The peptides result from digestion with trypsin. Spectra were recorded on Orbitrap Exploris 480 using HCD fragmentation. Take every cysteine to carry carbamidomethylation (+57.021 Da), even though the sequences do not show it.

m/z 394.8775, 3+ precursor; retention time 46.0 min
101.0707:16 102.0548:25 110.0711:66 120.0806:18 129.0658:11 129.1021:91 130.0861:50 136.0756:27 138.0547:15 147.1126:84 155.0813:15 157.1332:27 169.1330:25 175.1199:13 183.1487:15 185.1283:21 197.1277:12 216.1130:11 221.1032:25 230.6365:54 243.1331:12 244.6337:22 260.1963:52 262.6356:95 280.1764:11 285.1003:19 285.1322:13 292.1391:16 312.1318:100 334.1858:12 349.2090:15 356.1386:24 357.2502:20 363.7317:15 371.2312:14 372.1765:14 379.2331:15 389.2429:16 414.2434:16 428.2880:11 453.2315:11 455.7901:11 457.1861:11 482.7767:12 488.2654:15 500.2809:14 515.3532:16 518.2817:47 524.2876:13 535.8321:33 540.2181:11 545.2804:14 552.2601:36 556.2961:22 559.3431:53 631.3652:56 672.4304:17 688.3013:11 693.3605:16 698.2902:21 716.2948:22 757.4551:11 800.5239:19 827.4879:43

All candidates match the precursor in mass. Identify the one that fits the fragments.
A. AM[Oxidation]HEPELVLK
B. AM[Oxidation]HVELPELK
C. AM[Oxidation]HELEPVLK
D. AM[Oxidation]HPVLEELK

Option D, AM[Oxidation]HPVLEELK. Matched b and y ion counts: 7 for A, 8 for B, 7 for C and 11 for D.

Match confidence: 99%
Matched peaks:
147.1126	y1
260.1963	y2
389.2429	y3
518.2817	y4
631.3652	y5
827.4879	y7
414.2434	y7++
482.7767	y8++
556.2961	y9++
356.1386	b3
552.2601	b5
129.1021	y1-H2O
130.0861	y1-NH3
371.2312	y3-H2O
155.0813	b2-CH4SO
292.1391	b3-CH4SO
488.2654	b5-CH4SO
334.1858	internal HPV
372.1765	internal LEE
102.0548	Imm-E
110.0711	Imm-H
Probable co-eluting peptide: LAAQKLPITTK/3 at m/z 395.25, with b2 185.1283, y3 349.2090, y5 559.3431, y6 672.4304, y7 800.5239